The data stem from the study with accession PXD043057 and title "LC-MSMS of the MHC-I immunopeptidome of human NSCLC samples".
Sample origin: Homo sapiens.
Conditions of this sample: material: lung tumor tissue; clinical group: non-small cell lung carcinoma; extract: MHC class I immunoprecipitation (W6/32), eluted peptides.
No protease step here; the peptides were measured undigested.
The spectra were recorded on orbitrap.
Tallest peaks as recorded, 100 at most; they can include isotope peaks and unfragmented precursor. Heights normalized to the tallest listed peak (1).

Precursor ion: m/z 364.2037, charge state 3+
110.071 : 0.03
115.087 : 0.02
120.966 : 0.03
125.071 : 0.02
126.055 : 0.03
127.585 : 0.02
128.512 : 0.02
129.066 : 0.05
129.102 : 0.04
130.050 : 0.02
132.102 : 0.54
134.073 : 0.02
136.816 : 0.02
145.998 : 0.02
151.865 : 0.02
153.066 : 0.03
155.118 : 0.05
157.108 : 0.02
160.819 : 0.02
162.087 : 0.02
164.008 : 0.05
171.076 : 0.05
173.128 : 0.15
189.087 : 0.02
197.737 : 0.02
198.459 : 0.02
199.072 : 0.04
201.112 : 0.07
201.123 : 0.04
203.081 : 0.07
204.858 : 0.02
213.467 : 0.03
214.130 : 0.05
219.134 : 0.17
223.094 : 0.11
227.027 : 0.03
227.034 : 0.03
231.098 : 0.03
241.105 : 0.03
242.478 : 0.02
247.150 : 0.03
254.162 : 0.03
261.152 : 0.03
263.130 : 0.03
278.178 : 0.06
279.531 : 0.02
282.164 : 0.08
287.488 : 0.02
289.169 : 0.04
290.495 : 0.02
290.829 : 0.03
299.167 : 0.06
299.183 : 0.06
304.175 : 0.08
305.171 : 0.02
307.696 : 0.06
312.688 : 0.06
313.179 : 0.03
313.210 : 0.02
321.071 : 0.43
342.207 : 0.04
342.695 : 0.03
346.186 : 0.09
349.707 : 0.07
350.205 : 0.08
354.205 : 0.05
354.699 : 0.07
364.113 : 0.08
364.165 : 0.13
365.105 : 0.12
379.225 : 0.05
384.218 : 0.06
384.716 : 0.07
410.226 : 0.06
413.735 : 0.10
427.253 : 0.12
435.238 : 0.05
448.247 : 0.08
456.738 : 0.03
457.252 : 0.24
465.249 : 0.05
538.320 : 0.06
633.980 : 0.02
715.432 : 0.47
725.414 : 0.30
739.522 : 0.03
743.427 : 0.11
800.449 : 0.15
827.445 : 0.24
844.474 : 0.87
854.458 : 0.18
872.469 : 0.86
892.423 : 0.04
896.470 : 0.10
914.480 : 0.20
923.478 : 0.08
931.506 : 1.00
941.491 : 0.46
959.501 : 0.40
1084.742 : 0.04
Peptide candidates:
1. RRNKSTESL (99%)
Elemental formula: C43H79N17O16
Precursor mass error: +0.2 ppm
Share of listed intensity explained: 56%
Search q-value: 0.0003
Protein match: Large ribosomal subunit protein eL13 (RPL13, P26373)
Residues: 102-110
Protein's organism: Homo sapiens
Neutral mass: 1089.589 Da
Identified fragments: 931.506: a8 | 844.474: a7 | 872.469: b7 | 132.102: y1 | 715.432: a6 | 941.491: b8-H2O | 959.501: b8 | 725.414: b6-H2O | 854.458: b7-H2O | 219.134: y2 | 427.253: b3 | 743.427: b6 | 312.688: b5-H2O++ | 278.178: b4++ | 410.226: b3-NH3 | 538.320: b4-NH3 | 214.130: b3++ | 201.123: y2-H2O | 313.179: b5-NH3++ | 157.108: b2++ | 313.210: b2